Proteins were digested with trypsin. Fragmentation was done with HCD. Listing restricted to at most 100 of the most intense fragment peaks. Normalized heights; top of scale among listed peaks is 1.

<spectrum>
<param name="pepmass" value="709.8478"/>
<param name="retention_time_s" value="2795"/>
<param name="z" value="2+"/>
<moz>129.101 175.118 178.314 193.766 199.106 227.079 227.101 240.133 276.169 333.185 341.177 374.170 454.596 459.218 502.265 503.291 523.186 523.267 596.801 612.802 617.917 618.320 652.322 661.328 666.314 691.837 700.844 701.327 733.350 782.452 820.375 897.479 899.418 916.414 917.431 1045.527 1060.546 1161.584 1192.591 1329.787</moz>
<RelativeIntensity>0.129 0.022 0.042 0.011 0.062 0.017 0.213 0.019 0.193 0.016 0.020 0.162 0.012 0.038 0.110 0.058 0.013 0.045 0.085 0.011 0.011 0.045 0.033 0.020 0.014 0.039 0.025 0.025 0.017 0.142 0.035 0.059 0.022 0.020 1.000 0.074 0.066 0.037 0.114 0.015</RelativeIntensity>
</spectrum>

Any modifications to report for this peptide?
No, nothing to report.

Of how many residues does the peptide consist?
13 residues in total.

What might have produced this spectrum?
PEFKPSDDAVASR (99%)

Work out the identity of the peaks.
m/z 175.118: y1
m/z 333.185: y3
m/z 503.291: y5
m/z 618.320: y6
m/z 733.350: y7
m/z 820.375: y8
m/z 917.431: y9
m/z 459.218: y9(2+)
m/z 1045.527: y10
m/z 523.267: y10(2+)
m/z 1192.591: y11
m/z 596.801: y11(2+)
m/z 661.328: y12(2+)
m/z 227.101: b2
m/z 374.170: b3
m/z 502.265: b4
m/z 916.414: b8
m/z 899.418: y9-H2O
m/z 652.322: y12-H2O(2+)
m/z 199.106: a2
m/z 700.844: p-H2O(2+)
m/z 701.327: p-NH3(2+)
m/z 276.169: int. FK

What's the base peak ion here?
What appears at m/z 917.431 is y9, namely the last 9 residues (PSDDAVASR), charge 1+.

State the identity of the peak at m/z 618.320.
m/z 618.320: y6, the last 6 residues (DAVASR), charge 1+.

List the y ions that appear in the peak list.
y1, y3, y5, y6, y7, y8, y9, y10, y11 and y12.

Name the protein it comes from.
Transketolase (AAT19DRAFT_15631, A0A2T0A7S1, Rhodotorula toruloides), residues 349 to 361; the same sequence is also encoded elsewhere (other genes: 2).